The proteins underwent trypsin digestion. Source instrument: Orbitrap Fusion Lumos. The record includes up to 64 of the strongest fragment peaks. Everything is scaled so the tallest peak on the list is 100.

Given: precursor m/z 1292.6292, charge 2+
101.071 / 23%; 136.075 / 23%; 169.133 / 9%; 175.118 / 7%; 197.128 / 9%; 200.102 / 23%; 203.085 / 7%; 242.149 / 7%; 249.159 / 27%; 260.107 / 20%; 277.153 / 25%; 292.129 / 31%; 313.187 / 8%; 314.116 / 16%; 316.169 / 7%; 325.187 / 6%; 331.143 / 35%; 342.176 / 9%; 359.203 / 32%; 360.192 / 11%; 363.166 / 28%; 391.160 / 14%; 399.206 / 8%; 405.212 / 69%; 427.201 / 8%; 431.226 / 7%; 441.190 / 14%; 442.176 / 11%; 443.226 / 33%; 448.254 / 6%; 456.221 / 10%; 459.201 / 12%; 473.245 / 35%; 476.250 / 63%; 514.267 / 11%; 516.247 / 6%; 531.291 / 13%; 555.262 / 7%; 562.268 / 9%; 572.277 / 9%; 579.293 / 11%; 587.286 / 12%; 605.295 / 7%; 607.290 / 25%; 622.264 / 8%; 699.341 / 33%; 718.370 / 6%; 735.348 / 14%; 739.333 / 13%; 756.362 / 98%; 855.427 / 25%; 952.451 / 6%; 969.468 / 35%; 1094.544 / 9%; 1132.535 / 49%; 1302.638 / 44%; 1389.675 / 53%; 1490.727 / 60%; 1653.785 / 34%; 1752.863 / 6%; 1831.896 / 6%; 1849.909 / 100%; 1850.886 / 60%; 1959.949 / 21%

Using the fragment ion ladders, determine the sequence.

Precursor: m/z 1292.6292; charge: 2+; neutral mass: 2583.244 Da.

The y ions, taken from the C-terminus, build up from water plus a proton (19.018):
y1 175.118: +156.100 = R
y3 359.203: +184.085 = tentatively P + S, order unknown
y4 473.245: +114.042 = N
y6 699.341: +226.096 = tentatively E + P, order unknown
y7 756.362: +57.021 = G
y8 855.427: +99.065 = V
y9 969.468: +114.041 = N
y10 1132.535: +163.067 = Y
y12 1302.638: +170.103 = tentatively A + V, or G + L/I, order unknown
y13 1389.675: +87.037 = S
y14 1490.727: +101.052 = T
y15 1653.785: +163.058 = Y
y16 1752.863: +99.078 = V
y17 1849.909: +97.046 = P
Subtract the last y ion from the whole peptide (MH+): 734.34 = an unresolved gap

b series, read from the N-terminus, beginning at a proton (1.007):
b2 277.153: +276.146 = tentatively L/I + Y, order unknown
b3 405.212: +128.059 = Q
b4 476.250: +71.038 = A
b5 607.290: +131.040 = M
b6 735.348: +128.058 = Q

Reading, N- to C-terminus: <276.146>QAMQPVYTS<170.103>YNVG<226.096>N<184.085>R (unresolved stretches are given as masses).

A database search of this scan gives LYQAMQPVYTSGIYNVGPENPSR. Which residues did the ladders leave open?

The gap of 276.146 is LY, calculated 276.147.
The gap of 170.103 is GI, calculated 170.106.
The gap of 226.096 is PE, calculated 226.095.
The gap of 184.085 is PS, calculated 184.085.
Whole peptide: calculated 2583.243 Da, measured 2583.244.

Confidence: confident, 99%
Identified fragments: Imm-Q = 101.07; Imm-Y = 136.08; internal-PV-CO = 169.13; y1+ = 175.12; internal-PV = 197.13; internal-QA = 200.10; internal-AM = 203.09; a2+ = 249.16; internal-MQ = 260.11; b2+ = 277.15; internal-YQ = 292.13; internal-QPV = 325.19; internal-QAM = 331.14; y3-NH3+ = 342.18; y3+ = 359.20; internal-PVY = 360.19; internal-YQA = 363.17; b3+ = 405.21; a4+ = 448.25; y4-NH3+ = 456.22; internal-QAMQ = 459.20; y4+ = 473.25; b4+ = 476.25; a5+ = 579.29; internal-PVYTSG = 605.30; b5+ = 607.29; y6+ = 699.34; b6+ = 735.35; y7-NH3+ = 739.33; y7+ = 756.36; y8+ = 855.43; y9-NH3+ = 952.45; y9+ = 969.47; y10+ = 1132.54; y12+ = 1302.64; y13+ = 1389.68; y14+ = 1490.73; y15+ = 1653.79; y16+ = 1752.86; y17-H2O+ = 1831.90; y17+ = 1849.91; y18-H2O+ = 1959.95